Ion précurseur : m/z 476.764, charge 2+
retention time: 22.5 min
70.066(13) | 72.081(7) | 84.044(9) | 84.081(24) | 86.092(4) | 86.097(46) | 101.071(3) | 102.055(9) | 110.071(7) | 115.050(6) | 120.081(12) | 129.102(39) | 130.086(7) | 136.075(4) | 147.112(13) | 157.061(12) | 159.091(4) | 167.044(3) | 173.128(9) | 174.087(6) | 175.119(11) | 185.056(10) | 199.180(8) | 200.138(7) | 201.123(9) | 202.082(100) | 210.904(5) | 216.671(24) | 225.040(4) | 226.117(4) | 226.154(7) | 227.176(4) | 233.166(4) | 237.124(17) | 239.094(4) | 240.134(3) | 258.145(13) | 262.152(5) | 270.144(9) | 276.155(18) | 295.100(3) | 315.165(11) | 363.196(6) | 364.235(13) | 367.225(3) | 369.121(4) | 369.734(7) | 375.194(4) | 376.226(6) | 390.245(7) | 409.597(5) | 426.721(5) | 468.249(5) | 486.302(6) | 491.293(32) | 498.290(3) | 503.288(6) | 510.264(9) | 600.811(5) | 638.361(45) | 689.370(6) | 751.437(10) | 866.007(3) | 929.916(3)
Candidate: SNLFTSRK [50%]; or SNIFTSRK [50%]
Neutral mass: 951.513 Da
Fragment annotation for the first candidate: 147.112 [y1 +K], 390.245 [y3 +SR], 491.293 [y4 +T], 638.361 [y5 +F], 376.226 [y6++ +L], 202.082 [b2 +SN], 315.165 [b3 +L], 129.102 [y1-H2O], 130.086 [y1-NH3], 367.225 [y6-H2O++], 185.056 [b2-NH3], 174.087 [a2], 468.249 [p-NH3++], 84.081 [K-NH3 immonium], 86.097 [L/I immonium], 120.081 [F immonium]

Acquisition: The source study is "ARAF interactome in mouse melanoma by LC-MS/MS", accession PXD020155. This one is from Mus musculus. Recorded for this sample: strain: NRAS-mutated mouse melanoma cells; material: cultured melanoma cells; medium: HAM F-12 with 10% fetal bovine serum; extract: anti-ARAF immunoprecipitation, on-bead tryptic digest. The protein sample was treated with trypsin for digestion. Tandem mass spectra were obtained on Q Exactive HF-X by means of HCD fragmentation.